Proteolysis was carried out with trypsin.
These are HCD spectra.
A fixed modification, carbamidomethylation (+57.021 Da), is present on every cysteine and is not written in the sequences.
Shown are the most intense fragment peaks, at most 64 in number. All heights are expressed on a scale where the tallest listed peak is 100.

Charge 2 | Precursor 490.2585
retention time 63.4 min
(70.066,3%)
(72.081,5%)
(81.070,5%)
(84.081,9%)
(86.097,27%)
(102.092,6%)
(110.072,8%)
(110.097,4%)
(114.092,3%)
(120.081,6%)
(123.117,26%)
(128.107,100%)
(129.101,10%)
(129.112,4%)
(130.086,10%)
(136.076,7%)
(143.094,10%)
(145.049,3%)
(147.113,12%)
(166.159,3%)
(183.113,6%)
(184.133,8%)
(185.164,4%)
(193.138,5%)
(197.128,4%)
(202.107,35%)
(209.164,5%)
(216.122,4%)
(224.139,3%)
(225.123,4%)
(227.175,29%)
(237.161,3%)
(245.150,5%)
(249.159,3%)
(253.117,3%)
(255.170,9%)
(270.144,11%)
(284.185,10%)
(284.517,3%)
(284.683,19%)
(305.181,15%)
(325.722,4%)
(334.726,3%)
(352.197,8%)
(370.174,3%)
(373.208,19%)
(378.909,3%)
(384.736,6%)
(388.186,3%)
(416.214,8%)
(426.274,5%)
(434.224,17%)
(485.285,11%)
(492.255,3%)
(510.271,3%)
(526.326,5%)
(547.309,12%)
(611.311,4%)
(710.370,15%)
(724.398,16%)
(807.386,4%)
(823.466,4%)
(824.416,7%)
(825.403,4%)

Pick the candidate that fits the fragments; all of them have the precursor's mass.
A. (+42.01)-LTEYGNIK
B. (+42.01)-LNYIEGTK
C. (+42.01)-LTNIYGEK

Selected: B, (+42.01)-LNYIEGTK. The counts of b and y ions that match are 2 for A, 7 for B and 2 for C.

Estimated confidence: fairly high
Peak identities: 147.113 y1; 305.181 y3; 434.224 y4; 547.309 y5; 710.370 y6; 824.416 y7; 270.144 b2; 129.101 y1-H2O; 130.086 y1-NH3; 416.214 y4-H2O; 807.386 y7-NH3; 253.117 b2-NH3; 128.107 a1; 84.081 Imm-K-NH3; 86.097 Imm-L/I; 136.076 Imm-Y; 129.112 a1+i